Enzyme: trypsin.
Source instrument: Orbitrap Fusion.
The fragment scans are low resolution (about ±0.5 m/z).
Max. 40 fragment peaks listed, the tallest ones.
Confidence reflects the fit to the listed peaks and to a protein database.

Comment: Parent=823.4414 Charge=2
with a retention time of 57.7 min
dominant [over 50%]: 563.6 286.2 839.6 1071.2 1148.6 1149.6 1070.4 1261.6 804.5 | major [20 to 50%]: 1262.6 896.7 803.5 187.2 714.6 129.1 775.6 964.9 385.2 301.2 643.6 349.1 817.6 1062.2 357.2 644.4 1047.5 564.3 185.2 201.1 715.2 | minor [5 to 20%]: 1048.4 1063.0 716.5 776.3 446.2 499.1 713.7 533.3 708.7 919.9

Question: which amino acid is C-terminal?
Arginine, R.

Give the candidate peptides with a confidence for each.
TLAVITDESQAAATVR, secure

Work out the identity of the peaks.
mz,ion
187.2,a2+
286.2,b3+
357.2,y3-H2O+ or a4+
385.2,b4+
446.2,y4+
714.6,b7+
803.5,y8+
1047.5,y10+
1148.6,y11+
1261.6,y12+
1262.6,y12+ isotope

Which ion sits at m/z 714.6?
The peak at m/z 714.6 is b7+: the first 7 residues (TLAVITD), charge 1+.

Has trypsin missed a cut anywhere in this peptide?
Zero.